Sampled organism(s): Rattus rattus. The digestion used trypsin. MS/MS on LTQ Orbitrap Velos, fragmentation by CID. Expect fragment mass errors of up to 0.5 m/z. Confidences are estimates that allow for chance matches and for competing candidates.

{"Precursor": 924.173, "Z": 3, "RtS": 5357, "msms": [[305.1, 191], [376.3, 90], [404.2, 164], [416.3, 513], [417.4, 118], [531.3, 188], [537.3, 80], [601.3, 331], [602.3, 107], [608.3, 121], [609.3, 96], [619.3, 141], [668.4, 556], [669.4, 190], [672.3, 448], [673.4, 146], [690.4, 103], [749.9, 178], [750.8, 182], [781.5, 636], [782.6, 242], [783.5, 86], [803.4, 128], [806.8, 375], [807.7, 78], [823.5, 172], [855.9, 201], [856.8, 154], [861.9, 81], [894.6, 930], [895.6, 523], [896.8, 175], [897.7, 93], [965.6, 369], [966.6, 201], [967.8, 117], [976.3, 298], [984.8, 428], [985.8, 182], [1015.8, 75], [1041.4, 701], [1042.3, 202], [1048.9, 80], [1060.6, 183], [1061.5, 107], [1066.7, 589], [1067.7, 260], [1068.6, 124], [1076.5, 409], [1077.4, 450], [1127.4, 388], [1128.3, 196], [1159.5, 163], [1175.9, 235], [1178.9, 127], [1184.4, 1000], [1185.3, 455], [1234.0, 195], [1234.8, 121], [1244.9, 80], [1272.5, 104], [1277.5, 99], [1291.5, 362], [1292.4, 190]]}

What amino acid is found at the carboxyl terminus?
Arginine (R).

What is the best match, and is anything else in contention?
[Acetyl]-M[Oxidation]DVNTALQEVLK[iTRAQ8plex]TALIHDGLAR
ID confidence: confident, 99%

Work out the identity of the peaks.
305.1 b2
376.3 a3
404.2 b3
416.3 y4
417.4 y4 isotope
531.3 y5
601.3 b5-H2O
619.3 b5
668.4 y6
669.4 y6 isotope
672.3 b6-H2O
673.4 b6-H2O isotope
690.4 b6
749.9 y11²⁺
781.5 y7
782.6 y7 isotope
803.4 b7
806.8 y12²⁺
894.6 y8
895.6 y8 isotope
965.6 y9
966.6 y9 isotope
984.8 y15²⁺
1041.4 y16²⁺
1060.6 b9
1061.5 b9 isotope
1066.7 y10
1067.7 y10 isotope
1076.5 y17²⁺
1127.4 y18²⁺
1159.5 b10
1184.4 y19²⁺
1234.0 y20²⁺
1291.5 y21²⁺